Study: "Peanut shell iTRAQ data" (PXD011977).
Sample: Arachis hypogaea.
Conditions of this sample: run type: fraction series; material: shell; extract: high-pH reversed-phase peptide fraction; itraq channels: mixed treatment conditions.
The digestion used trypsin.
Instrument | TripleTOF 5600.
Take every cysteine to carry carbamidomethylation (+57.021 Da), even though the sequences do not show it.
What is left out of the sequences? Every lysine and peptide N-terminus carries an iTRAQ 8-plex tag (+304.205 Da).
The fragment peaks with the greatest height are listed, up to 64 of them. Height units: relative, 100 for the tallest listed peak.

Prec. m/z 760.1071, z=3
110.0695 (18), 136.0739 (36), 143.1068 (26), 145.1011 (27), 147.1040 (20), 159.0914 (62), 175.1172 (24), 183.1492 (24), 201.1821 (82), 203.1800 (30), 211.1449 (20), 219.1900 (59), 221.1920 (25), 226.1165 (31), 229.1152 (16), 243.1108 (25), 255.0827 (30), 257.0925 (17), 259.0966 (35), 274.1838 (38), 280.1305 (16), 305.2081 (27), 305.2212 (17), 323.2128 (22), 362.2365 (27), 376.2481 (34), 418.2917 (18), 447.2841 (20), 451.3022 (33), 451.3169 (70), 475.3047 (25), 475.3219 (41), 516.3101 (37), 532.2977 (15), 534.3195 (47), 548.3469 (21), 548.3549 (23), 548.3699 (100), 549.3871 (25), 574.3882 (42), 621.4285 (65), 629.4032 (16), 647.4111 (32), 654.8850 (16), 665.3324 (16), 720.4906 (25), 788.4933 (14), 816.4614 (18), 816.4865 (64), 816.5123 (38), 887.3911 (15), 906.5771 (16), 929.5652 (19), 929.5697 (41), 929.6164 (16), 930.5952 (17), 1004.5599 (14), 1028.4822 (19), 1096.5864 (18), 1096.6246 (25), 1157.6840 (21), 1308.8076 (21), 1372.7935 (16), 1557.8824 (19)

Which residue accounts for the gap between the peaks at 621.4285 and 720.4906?
The spacing of 99.0621 matches valine (V), whose residue mass is 99.0684.

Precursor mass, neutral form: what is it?
Result 2277.299 Da; calc: (m/z − 1.00728) × 3.

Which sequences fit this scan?
GLVNQIIDSQWVGLK
Chance of being right: 99%

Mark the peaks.
451.3169: y1; 621.4285: y3; 816.4865: b5; 159.0914: immonium W; 574.3882: b3; 929.5697: b6; 475.3219: b2; 362.2365: b1; 720.4906: y4; 1157.6840: b8; 1372.7935: b10; 906.5771: y5; 788.4933: a5